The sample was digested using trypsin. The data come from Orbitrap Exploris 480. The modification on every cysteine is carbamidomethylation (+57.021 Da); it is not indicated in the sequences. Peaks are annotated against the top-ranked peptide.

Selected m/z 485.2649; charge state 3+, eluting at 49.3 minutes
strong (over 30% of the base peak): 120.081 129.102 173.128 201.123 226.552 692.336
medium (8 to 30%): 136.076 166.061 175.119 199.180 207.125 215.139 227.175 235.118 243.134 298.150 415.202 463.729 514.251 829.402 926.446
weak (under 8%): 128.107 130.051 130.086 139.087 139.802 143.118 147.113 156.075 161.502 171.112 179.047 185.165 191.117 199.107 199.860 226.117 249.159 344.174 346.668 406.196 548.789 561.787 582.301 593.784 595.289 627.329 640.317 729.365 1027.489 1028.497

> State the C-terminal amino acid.
That is arginine (R).

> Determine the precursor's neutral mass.
1452.773 Da, where the mass equals 3 times (m/z − 1.00728).

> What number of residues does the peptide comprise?
13 amino acid residues.

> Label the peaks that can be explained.
175.12 -> y1 +R, 595.29 -> y5, 298.15 -> y5^2, 692.34 -> y6 +P, 346.67 -> y6^2, 829.40 -> y7 +H, 415.20 -> y7^2, 926.45 -> y8 +P, 463.73 -> y8^2, 1027.49 -> y9 +T, 514.25 -> y9^2, 627.33 -> y11^2 +IL, 201.12 -> b2 +TV, 406.20 -> y7-H2O^2, 561.79 -> y10-H2O^2, 173.13 -> a2, 171.11 -> TP-CO internal, 199.11 -> TP internal, 199.18 -> IL-CO internal, 207.13 -> PH-CO internal, 215.14 -> LT internal, 227.18 -> IL internal, 235.12 -> PH internal, 120.08 -> immonium F

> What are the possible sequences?
1) TVILTPHPGEFSR [firm]

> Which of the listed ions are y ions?
y1, y5, y6, y7, y8, y9 and y11.

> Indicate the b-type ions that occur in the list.
b2.

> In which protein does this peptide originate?
Bifunctional NAD(P)H-hydrate repair enzyme (nnrE, A0AAE5XAK4), residues 377 to 389.